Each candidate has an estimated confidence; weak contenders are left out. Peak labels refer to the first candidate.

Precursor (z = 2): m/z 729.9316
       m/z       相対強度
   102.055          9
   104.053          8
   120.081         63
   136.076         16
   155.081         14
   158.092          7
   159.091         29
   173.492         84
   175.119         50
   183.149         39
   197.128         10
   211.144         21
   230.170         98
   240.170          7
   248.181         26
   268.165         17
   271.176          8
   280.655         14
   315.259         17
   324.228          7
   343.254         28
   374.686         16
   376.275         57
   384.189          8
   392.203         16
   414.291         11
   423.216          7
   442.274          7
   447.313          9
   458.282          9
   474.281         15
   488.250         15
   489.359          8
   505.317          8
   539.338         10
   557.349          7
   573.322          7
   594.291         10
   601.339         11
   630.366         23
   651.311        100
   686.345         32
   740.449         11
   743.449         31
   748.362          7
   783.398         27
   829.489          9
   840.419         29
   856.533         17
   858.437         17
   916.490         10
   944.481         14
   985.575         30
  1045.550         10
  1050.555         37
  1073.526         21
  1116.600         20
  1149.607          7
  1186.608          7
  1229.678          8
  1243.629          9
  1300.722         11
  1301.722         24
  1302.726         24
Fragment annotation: y1 +R = 175.119 | y3 +WI = 474.281 | y6 +LLE = 829.489 | y9 +ASE = 1116.600 | b1 +(+229.16)-L = 343.254 | b2 +A = 414.291 | b4 +SE = 630.366 | b5 +L = 743.449 | b6 +L = 856.533 | b7 +E = 985.575 | y1-NH3 = 158.092 | y2-NH3 = 271.176 | a1 = 315.259 | Imm-E = 102.055 | Imm-W = 159.091 | cleaved tag = 230.170
Possible peptides:
- (+229.16)-LASELLEWIR [99%]
Modifications: a TMT 6/10/11-plex tag on the N-terminus; Formula: C65[13C]4H112N15[15N]O18; Calculated monoisotopic mass: 1457.8445 Da; Precursor error: +2.8 ppm; Share of listed intensity explained: 30%; Order taken from the database: S3-E4, W8-I9

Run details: Organism: Sus scrofa domesticus. Digestion of the proteins employed trypsin. MS/MS on Orbitrap Fusion, fragmentation by HCD.